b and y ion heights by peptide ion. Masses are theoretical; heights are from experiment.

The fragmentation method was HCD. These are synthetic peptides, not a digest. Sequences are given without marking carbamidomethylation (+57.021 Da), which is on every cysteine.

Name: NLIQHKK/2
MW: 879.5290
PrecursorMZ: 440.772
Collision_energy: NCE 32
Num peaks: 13
147.113 14 y1
228.134 47 b2
275.208 17 y2
327.208 10 y5++
341.218 15 b3
383.750 21 y6++
412.267 35 y3
469.277 1 b4
540.325 31 y4
606.336 3 b5
653.409 100 y5
734.431 4 b6
766.493 9 y6

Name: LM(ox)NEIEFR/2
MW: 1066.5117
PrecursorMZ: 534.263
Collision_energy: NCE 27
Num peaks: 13
175.119 8 y1
261.127 52 b2
322.187 28 y2
375.170 7 b3
451.230 27 y3
477.721 37 y7++
504.212 14 b4
564.314 31 y4
617.296 2 b5
693.357 14 y5
746.339 1 b6
807.400 100 y6
954.435 11 y7

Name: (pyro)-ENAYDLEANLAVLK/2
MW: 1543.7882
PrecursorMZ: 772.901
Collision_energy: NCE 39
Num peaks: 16
147.113 42 y1
226.082 49 b2
260.197 49 y2
297.119 100 b3
359.265 29 y3
430.302 30 y4
460.183 29 b4
543.386 12 y5
575.210 36 b5
657.429 13 y6
688.294 5 b6
728.466 29 y7
817.336 2 b7
857.509 25 y8
970.593 13 y9
1085.620 13 y10

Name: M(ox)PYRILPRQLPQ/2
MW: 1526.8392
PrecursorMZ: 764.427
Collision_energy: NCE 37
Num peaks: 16
147.076 18 y1
244.129 100 y2
245.095 2 b2
357.213 6 y3
522.295 9 b8++
560.851 3 y9++
564.260 3 b4
586.324 5 b9++
641.373 8 y5
642.383 3 y10++
642.866 3 b10++
690.909 38 y11++
738.426 45 y6
790.428 13 b6
851.510 26 y7
964.594 34 y8

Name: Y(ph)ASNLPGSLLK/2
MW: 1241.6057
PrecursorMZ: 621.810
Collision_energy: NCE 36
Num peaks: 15
147.113 11 y1
260.197 8 y2
307.697 2 y6++
315.074 25 b2
373.281 5 y3
402.106 9 b3
460.313 4 y4
516.149 4 b4
517.334 8 y5
614.387 100 y6
629.233 7 b5
727.471 16 y7
841.514 7 y8
928.546 16 y9
999.583 3 y10

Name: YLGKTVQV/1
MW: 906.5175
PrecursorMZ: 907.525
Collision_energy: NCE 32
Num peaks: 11
246.145 14 y2
277.155 30 b2
334.176 17 b3
345.213 4 y3
462.271 47 b4
563.319 100 b5
574.356 16 y5
631.377 38 y6
662.387 78 b6
744.461 9 y7
790.446 35 b7

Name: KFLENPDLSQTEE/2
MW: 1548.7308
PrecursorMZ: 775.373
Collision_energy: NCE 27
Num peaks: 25
148.060 32 y1
276.171 7 b2
277.103 32 y2
378.151 69 y3
389.255 18 b3
422.714 13 b7++
479.256 12 b8++
506.209 13 y4
518.297 35 b4
522.772 14 b9++
586.801 11 b10++
593.241 20 y5
632.340 44 b5
637.325 48 b11++
701.846 12 b12++
706.325 5 y6
729.393 6 b6
844.420 42 b7
918.405 42 y8
957.504 100 b8
1032.448 8 y9
1044.536 52 b9
1172.595 67 b10
1273.642 33 b11
1402.685 6 b12